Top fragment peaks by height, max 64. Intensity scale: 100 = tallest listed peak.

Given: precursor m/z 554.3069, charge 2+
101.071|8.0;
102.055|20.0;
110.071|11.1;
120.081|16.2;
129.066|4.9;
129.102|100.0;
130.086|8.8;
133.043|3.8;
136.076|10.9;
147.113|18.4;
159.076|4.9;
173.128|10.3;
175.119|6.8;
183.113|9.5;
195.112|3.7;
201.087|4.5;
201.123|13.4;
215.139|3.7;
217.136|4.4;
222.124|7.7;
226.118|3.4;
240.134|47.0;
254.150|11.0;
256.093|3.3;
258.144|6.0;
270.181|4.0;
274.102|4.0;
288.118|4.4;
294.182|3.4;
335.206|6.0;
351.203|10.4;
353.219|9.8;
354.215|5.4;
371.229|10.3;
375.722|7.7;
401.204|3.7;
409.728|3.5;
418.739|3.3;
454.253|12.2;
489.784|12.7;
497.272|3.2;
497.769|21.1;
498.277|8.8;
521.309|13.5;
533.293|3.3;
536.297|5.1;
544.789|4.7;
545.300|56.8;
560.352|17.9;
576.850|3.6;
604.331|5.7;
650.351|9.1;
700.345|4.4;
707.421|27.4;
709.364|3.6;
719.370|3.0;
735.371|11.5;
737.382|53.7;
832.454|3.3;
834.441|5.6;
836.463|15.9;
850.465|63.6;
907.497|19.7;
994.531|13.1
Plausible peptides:
1) EKLSEGLGFK | 0.90
Mods: none | Elemental formula: C50H82N12O16 | Monoisotopic mass: 1106.5972 Da | Precursor error: +1.9 ppm | Neutral mass: 1106.599 Da
Identified fragments: 102.055 a1; 120.081 immonium F; 129.102 y1-H2O; 130.086 y1-NH3; 147.113 y1; 173.128 internal LS-CO; 183.113 internal LS-H2O; 201.123 internal LS; 240.134 b2-H2O; 256.093 internal SEG-H2O; 258.144 b2; 274.102 internal SEG; 294.182 y2; 351.203 y3; 353.219 b3-H2O; 371.229 b3; 489.784 y9++; 521.309 y5; 545.300 precursor-H2O++; 650.351 y6; 719.370 y7-H2O; 737.382 y7; 832.454 y8-H2O; 850.465 y8

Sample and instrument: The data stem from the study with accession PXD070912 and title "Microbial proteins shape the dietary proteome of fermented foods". Conditions of this sample: material: tempeh; extract: SDS lysate, S-Trap tryptic peptides. Proteins were cut into peptides with trypsin. Acquisition: HCD on Orbitrap Exploris 480.